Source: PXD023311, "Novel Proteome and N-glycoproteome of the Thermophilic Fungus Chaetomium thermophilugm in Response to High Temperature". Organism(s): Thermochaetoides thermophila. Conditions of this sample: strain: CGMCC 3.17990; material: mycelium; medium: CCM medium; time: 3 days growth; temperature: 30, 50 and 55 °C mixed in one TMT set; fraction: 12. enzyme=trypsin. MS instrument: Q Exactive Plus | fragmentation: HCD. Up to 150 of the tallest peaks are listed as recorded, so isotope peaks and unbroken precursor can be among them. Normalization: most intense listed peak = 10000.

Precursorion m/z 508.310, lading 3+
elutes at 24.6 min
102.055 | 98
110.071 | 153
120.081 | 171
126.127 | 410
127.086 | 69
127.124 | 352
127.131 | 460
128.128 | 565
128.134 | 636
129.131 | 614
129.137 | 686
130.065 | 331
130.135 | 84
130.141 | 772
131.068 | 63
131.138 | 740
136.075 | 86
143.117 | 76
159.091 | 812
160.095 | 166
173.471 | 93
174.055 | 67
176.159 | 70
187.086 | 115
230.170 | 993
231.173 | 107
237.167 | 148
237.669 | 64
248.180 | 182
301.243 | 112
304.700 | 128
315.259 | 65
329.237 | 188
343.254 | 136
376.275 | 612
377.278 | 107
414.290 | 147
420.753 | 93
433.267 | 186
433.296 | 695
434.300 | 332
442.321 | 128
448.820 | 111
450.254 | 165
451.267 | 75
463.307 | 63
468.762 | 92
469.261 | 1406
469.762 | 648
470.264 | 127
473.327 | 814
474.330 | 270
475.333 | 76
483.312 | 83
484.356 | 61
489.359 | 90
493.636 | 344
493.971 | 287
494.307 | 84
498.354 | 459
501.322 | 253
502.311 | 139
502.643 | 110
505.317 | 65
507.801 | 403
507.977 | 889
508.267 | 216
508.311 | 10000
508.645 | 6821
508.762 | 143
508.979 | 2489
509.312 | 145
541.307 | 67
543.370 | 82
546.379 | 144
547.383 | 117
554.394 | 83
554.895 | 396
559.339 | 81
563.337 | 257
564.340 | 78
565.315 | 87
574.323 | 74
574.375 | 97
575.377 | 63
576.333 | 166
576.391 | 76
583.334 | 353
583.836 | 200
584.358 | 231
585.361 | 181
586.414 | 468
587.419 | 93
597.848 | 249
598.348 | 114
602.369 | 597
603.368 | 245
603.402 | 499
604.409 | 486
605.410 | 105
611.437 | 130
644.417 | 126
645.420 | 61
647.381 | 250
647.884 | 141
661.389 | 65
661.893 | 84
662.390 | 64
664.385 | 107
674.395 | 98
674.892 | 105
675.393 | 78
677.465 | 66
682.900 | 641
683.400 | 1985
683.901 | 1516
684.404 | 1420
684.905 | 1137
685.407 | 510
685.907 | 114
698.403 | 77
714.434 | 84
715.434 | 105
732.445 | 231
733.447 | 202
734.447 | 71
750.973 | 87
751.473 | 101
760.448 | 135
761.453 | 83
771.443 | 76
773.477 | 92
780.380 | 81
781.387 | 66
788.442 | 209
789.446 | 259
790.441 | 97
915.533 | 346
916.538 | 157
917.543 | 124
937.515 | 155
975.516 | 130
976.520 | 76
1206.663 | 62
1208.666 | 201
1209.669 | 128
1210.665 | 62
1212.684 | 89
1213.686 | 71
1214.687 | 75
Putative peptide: [TMT6plex]-VLTTVGDIPK[TMT6plex] plus a sodium ion in place of a proton (+21.982 Da), site not determined - strong
Source protein: Glucosamine 6-phosphate N-acetyltransferase (CTHT_0011460, G0S0W3); Organism: Chaetomium thermophilum
Fragment annotation: {"376.275": "y1+", "473.327": "y2+", "237.167": "y2++", "586.414": "y3+", "541.307": "y8++", "597.848": "y9++", "329.237": "b1+", "442.321": "b2+", "543.370": "b3+", "644.417": "b4+", "937.515": "b7+", "301.243": "a1+", "502.311": "prec-H2O+++", "508.311": "prec+++", "230.170": "cleaved tag", "126.127": "reporter", "127.124": "reporter", "127.131": "reporter", "128.128": "reporter", "128.134": "reporter", "129.131": "reporter", "129.137": "reporter", "130.135": "reporter", "130.141": "reporter", "131.138": "reporter", "231.173": "cleaved tag M+1", "237.669": "y2++ M+1", "377.278": "y1+ M+1", "474.330": "y2+ M+1", "475.333": "y2+ M+2", "502.643": "prec-H2O+++ M+1", "508.645": "prec+++ M+1", "508.979": "prec+++ M+2", "509.312": "prec+++ M+3", "587.419": "y3+ M+1", "598.348": "y9++ M+1", "645.420": "b4+ M+1"}